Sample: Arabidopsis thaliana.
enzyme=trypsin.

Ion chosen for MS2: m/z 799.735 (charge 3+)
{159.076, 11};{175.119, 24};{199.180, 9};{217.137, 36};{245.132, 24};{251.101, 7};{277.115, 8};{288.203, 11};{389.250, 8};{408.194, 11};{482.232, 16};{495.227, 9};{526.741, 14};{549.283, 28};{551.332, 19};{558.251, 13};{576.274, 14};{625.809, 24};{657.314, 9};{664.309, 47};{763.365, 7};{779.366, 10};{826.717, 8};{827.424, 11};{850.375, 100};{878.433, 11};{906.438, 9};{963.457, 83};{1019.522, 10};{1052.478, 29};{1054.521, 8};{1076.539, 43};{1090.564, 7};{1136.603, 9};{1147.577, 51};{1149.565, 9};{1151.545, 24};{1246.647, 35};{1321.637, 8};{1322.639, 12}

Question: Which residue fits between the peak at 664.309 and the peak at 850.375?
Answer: The residue matching the gap of 186.066 is glutamate (E) with carbamidomethylation, residue mass 186.064.

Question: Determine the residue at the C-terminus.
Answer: R = arginine.

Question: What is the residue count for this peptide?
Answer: Its length is 21 residues.

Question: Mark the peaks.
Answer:
175.119  y1
288.203  y2
389.250  y3
549.283  y4
664.309  y5
850.375  y6
963.457  y7
482.232  y7²⁺
1076.539  y8
1147.577  y9
1246.647  y10
245.132  b2
408.194  b3
495.227  b4
1052.478  b10
1151.545  b11
1321.637  b13
217.137  a2
251.101  int YS
558.251  int PTSSNA
1322.639  b13+i

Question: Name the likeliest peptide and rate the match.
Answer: MLYSPTSSNAVVAILE[Carbamidomethyl]DC[Carbamidomethyl]TIR
Reliability: 90%
Other contenders: none close

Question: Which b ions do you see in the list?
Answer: b2, b3, b4, b10, b11 and b13.

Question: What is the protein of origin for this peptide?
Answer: Transducin/WD40 repeat-like superfamily protein (TWD40-1, F4J0P2), residues 67 to 87; it is shared, with other genes numbering 5.

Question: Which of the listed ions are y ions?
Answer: y1, y2, y3, y4, y5, y6, y7, y8, y9 and y10.

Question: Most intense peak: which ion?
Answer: For m/z 850.375, the assignment is y6: the last 6 residues (EDCTIR), charge 1+.